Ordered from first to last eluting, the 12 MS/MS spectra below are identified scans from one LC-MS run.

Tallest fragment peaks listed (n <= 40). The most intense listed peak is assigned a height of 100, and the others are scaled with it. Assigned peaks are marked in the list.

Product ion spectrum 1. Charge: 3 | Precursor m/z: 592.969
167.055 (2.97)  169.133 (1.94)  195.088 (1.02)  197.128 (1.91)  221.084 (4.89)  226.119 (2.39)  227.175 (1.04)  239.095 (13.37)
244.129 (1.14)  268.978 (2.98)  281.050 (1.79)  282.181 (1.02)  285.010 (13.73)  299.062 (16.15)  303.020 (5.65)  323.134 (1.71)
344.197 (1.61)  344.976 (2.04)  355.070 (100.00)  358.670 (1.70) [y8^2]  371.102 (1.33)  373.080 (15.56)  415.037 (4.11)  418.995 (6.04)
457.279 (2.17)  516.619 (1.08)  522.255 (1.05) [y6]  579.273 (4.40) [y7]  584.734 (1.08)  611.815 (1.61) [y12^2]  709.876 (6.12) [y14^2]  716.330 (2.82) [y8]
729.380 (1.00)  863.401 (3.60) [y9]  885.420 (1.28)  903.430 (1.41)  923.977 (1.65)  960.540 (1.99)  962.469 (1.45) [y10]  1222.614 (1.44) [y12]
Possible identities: {"DDKPVFLVFHGGSGSSK": "90%"}
Intensity explained: 10%; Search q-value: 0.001

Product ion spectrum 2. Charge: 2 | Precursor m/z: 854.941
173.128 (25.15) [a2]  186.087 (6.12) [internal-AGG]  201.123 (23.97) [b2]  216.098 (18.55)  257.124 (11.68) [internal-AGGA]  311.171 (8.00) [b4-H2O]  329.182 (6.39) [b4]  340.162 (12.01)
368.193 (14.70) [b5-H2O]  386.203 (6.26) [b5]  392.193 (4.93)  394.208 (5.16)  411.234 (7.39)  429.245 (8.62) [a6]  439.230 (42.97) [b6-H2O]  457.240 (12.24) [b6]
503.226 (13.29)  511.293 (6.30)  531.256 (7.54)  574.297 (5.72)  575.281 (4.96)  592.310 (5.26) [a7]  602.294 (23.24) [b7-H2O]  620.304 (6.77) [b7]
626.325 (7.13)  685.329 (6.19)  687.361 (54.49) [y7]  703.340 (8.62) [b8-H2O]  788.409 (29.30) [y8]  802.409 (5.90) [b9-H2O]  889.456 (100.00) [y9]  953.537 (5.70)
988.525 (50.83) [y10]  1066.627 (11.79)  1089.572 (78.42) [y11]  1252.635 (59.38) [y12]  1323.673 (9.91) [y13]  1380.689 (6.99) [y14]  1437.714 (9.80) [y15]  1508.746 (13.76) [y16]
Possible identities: {"TVAGGAYTVTTPAAAAMR": "99%"}
Intensity explained: 84%; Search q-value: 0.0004

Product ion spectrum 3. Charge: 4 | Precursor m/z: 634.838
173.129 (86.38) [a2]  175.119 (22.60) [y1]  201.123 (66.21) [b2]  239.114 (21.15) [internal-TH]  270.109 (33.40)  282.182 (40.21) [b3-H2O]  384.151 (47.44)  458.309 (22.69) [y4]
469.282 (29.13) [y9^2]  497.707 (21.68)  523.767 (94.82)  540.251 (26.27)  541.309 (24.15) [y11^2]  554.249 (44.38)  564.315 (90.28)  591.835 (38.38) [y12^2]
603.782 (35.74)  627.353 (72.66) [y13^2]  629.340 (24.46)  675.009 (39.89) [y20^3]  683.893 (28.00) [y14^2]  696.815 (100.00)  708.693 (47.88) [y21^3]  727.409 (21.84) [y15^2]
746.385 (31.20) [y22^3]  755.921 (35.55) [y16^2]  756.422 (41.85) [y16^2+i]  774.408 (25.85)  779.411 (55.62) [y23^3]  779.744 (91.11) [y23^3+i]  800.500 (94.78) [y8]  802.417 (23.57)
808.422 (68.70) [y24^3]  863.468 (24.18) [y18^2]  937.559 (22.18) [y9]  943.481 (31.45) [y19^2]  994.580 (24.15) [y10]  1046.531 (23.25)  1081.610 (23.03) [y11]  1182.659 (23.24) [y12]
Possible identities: {"LSVLTHC[Carbamidomethyl]NTGSLATSGHGTALGIIR": "99%"}
Intensity explained: 66%; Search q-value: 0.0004

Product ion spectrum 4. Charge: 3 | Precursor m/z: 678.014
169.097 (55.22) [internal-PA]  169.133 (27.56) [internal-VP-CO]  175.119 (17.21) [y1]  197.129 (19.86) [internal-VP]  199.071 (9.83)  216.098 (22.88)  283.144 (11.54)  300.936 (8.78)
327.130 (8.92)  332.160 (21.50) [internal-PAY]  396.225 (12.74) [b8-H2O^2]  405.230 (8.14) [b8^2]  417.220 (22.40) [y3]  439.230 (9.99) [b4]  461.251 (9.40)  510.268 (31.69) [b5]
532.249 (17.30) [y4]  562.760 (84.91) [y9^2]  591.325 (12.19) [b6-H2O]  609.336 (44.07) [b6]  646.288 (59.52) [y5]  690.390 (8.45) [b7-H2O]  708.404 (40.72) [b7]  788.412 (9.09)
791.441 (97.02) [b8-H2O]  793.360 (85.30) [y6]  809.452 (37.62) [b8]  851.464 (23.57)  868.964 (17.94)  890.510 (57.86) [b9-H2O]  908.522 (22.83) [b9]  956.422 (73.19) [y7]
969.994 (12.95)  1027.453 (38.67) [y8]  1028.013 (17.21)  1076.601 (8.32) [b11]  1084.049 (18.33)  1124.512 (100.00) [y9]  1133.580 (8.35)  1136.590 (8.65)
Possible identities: {"TVTHAVVTVPAYFNDNQR": "99%"}
Intensity explained: 84%; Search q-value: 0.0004

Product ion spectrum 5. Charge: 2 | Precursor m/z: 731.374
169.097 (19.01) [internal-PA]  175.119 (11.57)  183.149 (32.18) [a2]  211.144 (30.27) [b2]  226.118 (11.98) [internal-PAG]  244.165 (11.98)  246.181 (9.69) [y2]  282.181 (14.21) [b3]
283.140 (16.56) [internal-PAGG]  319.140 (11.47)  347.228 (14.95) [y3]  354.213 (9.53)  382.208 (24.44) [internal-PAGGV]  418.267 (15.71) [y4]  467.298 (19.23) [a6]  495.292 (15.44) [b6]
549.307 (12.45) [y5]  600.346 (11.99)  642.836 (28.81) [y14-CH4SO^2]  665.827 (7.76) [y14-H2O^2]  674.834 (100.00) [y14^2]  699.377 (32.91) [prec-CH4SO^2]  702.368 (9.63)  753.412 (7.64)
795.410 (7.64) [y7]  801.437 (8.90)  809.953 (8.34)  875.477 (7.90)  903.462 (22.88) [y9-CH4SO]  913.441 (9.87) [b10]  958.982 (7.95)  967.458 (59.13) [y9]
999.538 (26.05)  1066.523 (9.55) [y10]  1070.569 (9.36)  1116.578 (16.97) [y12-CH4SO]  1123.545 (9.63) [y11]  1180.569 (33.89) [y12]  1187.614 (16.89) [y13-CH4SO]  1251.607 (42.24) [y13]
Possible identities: {"LPAGGVGDM[Oxidation]VMATVK": "98%"}
Intensity explained: 82%; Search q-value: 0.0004

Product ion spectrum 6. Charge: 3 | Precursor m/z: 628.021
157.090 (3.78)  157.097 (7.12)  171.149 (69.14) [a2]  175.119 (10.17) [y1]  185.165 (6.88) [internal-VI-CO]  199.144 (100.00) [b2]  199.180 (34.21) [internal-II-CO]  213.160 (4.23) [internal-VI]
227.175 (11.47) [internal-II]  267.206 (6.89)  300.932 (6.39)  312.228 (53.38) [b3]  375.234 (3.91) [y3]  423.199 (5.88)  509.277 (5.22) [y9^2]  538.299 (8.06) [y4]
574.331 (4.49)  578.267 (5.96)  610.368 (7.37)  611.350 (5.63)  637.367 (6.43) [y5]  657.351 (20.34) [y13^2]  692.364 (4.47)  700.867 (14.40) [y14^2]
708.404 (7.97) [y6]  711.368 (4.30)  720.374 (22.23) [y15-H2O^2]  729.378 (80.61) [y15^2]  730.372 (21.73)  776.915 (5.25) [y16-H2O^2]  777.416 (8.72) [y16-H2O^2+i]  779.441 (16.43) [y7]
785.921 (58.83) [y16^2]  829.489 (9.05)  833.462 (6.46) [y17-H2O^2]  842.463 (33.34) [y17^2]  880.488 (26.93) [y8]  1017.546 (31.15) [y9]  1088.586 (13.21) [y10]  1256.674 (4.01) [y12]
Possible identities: {"VVIIGSGPAAHTAAVYLSR": "99%"}
Intensity explained: 88%; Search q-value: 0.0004

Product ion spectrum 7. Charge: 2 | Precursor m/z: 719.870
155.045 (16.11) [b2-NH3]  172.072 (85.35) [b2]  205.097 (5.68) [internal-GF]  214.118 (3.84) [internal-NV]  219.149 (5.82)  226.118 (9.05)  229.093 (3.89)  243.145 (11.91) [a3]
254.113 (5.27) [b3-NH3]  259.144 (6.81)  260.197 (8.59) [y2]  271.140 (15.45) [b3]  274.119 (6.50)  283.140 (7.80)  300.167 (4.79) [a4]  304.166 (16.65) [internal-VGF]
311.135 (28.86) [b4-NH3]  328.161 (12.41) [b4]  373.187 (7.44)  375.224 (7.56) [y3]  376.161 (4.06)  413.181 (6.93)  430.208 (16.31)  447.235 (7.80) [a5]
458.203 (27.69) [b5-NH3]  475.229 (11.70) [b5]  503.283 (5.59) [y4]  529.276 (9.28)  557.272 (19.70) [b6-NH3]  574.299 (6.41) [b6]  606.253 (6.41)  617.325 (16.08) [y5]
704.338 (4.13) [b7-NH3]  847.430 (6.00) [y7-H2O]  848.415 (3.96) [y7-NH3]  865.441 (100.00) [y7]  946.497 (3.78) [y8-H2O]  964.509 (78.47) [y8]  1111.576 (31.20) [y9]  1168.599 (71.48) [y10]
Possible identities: {"GNVGFVFTNQDLK": "99%"}
Intensity explained: 87%; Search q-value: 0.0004

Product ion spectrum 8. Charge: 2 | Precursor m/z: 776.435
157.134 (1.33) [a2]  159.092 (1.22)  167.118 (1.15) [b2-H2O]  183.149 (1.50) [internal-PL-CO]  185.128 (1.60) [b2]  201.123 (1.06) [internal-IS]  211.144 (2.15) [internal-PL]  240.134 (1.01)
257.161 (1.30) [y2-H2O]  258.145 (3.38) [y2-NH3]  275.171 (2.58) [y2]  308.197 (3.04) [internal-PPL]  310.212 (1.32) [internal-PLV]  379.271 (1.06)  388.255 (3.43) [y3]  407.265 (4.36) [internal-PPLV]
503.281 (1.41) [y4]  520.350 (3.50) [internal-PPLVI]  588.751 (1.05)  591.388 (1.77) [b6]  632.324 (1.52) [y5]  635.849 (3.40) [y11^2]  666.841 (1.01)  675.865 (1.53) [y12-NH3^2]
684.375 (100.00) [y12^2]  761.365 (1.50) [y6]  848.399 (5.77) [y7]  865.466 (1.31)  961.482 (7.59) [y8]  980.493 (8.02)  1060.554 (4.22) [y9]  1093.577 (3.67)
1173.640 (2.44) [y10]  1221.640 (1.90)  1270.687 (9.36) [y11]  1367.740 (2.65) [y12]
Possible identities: {"LAPPLVISEEDIQK": "99%"}
Intensity explained: 90%; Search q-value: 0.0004

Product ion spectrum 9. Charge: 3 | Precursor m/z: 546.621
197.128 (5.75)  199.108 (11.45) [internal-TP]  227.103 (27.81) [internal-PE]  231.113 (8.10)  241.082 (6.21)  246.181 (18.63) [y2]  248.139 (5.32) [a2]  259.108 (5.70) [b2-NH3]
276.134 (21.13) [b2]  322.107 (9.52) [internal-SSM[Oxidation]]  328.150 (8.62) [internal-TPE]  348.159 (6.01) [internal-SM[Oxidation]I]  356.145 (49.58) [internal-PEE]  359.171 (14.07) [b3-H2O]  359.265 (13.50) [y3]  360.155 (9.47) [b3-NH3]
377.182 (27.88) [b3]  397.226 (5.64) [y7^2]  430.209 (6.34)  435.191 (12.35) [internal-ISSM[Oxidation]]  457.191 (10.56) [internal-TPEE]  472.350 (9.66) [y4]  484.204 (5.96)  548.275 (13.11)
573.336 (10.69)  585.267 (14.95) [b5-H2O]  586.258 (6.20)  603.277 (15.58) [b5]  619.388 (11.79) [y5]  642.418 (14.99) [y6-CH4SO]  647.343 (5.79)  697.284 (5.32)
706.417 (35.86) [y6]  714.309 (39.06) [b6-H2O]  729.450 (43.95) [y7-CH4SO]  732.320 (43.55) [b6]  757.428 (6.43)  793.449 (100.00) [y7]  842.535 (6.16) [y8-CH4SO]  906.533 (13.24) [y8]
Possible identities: {"QFTPEEISSM[Oxidation]ILVK": "99%"}
Intensity explained: 88%; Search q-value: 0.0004

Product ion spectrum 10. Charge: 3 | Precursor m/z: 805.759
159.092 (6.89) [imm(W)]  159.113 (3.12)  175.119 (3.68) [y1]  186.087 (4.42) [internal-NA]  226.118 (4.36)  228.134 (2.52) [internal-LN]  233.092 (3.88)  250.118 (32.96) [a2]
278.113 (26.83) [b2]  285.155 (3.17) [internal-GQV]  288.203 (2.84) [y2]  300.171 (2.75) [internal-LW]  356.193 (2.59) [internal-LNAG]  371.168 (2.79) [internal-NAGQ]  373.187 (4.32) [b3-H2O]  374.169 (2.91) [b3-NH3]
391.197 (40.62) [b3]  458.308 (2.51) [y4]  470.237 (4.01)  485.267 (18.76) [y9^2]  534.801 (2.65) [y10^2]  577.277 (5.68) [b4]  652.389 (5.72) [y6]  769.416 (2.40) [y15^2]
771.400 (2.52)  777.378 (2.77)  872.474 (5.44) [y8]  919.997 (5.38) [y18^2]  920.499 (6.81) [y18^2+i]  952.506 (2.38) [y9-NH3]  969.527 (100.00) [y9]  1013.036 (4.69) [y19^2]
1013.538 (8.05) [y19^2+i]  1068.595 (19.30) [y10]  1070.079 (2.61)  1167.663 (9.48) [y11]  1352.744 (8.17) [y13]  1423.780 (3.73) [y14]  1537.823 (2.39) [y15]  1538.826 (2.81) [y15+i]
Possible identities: {"NYLWSTLNAGQVVPGYGHAVLR": "99%"}
Intensity explained: 94%; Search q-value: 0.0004

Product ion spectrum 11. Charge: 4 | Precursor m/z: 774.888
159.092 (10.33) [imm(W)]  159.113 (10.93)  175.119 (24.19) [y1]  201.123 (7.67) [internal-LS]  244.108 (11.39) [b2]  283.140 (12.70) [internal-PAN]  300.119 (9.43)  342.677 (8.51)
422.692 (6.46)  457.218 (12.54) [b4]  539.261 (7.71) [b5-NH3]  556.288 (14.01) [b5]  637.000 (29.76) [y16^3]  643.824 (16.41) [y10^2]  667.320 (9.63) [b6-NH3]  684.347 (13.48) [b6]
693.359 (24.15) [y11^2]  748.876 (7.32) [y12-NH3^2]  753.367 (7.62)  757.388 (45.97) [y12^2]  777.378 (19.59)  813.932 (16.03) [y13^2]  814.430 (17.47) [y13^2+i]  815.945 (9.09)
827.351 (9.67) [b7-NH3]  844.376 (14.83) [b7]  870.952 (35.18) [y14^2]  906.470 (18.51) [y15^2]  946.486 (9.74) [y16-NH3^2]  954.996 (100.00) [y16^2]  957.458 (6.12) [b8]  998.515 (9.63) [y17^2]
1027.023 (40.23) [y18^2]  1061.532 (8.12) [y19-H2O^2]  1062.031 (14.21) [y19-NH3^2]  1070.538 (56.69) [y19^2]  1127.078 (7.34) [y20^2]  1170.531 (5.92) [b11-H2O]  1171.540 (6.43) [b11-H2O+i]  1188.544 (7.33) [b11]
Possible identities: {"WGVNVQC[Carbamidomethyl]LSGSPANLQVYQAIMRPHDR": "99%"}
Intensity explained: 90%; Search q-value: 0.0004

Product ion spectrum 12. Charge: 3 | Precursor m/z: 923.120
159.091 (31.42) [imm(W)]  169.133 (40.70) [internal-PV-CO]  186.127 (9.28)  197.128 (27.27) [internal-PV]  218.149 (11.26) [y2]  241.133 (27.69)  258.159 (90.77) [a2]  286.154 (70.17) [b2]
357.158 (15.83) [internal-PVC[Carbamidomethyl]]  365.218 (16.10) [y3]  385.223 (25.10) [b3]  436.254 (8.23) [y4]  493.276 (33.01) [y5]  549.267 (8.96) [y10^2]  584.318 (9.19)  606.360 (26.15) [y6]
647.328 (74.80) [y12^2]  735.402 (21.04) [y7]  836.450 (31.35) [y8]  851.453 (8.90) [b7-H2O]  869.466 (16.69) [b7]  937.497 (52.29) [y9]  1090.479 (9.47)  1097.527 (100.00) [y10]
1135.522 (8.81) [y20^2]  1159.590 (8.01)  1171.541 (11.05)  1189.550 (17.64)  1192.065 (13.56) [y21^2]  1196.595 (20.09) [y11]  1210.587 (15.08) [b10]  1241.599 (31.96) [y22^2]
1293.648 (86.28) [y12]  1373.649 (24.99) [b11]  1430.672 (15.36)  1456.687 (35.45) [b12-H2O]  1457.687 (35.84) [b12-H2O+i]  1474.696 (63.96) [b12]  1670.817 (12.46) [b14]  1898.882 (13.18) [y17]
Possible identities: {"WVVLFSHPEDYTPVC[Carbamidomethyl]TTELGAFAK": "99%"}
Intensity explained: 91%; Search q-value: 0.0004

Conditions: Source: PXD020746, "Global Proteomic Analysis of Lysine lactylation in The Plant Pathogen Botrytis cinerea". The sample: organism: Botrytis cinerea; strain: B05.10; material: mycelium; genotype: wild type; medium: YEPD; extract: anti-lactyllysine enriched tryptic peptides. Protease for the digest: trypsin. Fragmentation by HCD; spectra measured on Q Exactive HF.